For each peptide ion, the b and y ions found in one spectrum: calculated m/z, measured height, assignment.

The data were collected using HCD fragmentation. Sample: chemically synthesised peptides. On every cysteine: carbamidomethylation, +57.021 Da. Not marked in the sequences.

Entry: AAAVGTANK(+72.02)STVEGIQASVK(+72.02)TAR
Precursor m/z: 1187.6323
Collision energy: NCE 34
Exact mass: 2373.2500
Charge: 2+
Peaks
143.08 161 b2
175.12 271 y1
214.12 410 b3
246.16 116 y2
313.19 94 b4
347.20 209 y3
542.29 89 b7
547.32 273 y4
646.39 187 y5
733.42 236 y6
804.46 315 y7
856.45 116 b9
932.52 561 y8
1045.60 129 y9
1081.08 72 y20(2+)
1102.62 886 y10
1231.66 1000 y11
1330.73 394 y12
1431.78 481 y13
1518.81 899 y14
1718.93 243 y15
1832.97 299 y16
1904.01 125 y17

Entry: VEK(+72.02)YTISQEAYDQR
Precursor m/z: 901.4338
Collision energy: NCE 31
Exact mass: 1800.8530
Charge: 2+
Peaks
175.12 112 y1
229.12 138 b2
303.18 864 y2
418.20 114 y3
429.23 703 b3
581.27 177 y4
592.30 97 b4
652.30 227 y5
692.84 4 b11(2+)
693.35 76 b5
781.35 177 y6
787.38 21 y12(2+)
806.43 14 b6
893.46 3 b7
909.41 123 y7
996.44 1000 y8
1109.52 326 y9
1210.57 527 y10
1373.63 345 y11
1573.75 81 y12

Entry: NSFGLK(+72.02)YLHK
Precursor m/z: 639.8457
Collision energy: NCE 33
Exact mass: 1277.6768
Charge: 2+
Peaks
147.11 302 y1
202.08 378 b2
284.17 502 y2
349.15 207 b3
380.72 33 y5(2+)
397.26 206 y3
406.17 77 b4
437.26 62 y6(2+)
465.77 104 y7(2+)
539.31 171 y8(2+)
560.32 269 y4
582.82 57 y9(2+)
760.44 450 y5
873.52 182 y6
930.54 1000 y7
995.52 25 b8
1077.61 349 y8
1164.64 46 y9

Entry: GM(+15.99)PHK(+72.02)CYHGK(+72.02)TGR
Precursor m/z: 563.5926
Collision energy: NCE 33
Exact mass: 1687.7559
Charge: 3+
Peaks
205.06 486 b2
590.33 1000 y5
727.38 449 y6
890.45 294 y7